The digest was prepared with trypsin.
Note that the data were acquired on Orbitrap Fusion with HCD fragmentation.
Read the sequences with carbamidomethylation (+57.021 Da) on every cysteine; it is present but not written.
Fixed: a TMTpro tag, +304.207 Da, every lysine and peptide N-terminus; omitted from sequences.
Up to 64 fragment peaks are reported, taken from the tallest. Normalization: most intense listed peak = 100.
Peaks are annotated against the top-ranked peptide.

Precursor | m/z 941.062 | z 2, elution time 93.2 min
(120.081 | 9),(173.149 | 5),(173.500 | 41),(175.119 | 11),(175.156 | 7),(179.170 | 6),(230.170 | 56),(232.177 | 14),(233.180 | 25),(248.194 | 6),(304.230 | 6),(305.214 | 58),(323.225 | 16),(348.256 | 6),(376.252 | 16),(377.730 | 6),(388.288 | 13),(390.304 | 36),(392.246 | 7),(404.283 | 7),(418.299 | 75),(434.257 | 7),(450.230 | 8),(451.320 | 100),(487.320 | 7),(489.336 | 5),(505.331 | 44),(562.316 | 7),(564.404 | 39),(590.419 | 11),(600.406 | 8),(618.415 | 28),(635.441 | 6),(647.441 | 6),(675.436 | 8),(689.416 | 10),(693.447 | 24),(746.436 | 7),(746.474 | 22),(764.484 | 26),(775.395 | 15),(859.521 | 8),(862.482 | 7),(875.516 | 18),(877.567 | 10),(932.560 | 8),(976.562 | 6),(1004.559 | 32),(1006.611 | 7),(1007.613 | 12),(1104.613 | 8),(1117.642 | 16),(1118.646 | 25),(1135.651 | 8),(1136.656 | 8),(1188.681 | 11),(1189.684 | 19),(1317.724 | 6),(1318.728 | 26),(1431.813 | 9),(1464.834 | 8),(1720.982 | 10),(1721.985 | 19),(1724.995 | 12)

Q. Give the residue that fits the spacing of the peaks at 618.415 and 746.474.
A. Peak-to-peak difference 128.059; matches glutamine (Q), residue mass 128.059.

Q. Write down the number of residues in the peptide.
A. Peptide length = 11 residues.

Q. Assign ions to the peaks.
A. intact tag = 305.21; a1 = 390.30; b1 = 418.30; y1 = 451.32; b2-H2O = 487.32; b2 = 505.33; y2 = 564.40; a3 = 590.42; b3-H2O = 600.41; b3 = 618.42; y3-H2O = 675.44; y3 = 693.45; b4 = 746.47; y4 = 764.48; b5 = 875.52; y5 = 877.57; a6 = 976.56; b6 = 1004.56; y6 = 1006.61; b7 = 1117.64; y7 = 1135.65; y7 13C = 1136.66; b8 = 1188.68; b9 = 1317.72

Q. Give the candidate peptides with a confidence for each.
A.
1) LSLQEELAELK	firm, 99%

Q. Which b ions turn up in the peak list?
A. b1, b2, b3, b4, b5, b6, b7, b8 and b9.

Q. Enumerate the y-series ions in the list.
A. y1, y2, y3, y4, y5, y6 and y7.